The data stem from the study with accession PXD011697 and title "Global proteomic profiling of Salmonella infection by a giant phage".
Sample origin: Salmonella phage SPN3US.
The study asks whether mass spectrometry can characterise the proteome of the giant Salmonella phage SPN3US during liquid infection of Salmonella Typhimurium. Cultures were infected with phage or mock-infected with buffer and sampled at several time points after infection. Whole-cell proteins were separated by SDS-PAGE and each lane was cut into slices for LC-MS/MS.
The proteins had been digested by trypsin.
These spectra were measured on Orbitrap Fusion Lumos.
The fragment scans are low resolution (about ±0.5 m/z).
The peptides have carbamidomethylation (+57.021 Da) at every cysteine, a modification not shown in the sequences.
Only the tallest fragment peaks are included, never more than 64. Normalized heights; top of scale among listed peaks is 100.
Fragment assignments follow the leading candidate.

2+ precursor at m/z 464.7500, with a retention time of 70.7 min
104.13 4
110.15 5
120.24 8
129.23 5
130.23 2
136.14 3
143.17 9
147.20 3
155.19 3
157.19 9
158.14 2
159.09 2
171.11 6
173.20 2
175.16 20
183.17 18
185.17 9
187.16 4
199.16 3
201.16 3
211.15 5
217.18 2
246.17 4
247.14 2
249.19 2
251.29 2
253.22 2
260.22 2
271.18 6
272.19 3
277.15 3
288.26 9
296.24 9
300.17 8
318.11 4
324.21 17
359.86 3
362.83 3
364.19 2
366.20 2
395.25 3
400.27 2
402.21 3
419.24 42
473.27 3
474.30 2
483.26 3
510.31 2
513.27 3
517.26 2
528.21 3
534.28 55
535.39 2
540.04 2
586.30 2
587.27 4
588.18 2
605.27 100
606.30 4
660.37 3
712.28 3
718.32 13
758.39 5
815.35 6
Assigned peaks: y_1 +R 175.16 | y_2 +L 288.26 | y_3 +M 419.24 | y_4 +D 534.28 | y_5 +A 605.27 | y_6 +I 718.32 | b_2 +(-17.03)-QV 211.15 | b_3 +I 324.21 | b_4 +A 395.25 | b_5 +D 510.31 | y_1-H2O 157.19 | y_2-NH3 271.18 | y_3-NH3 402.21 | y_4-NH3 517.26 | y_5-H2O 587.27 | a_2 183.17 | a_3 296.24 | imm. M 104.13 | y_4 isotope 535.39 | y_5 isotope 606.30
Proposed peptide: (-17.03)-QVIADMLR (confidence 0.99)
PTMs: cyclisation to pyroglutamate on the N-terminus
Calculated mass: 927.4848 Da
Error: +0.7 ppm
Cleavages seen: 6 of 7
Precursor neutral mass: 927.485 Da
Stretches of unproven order: Q1-V2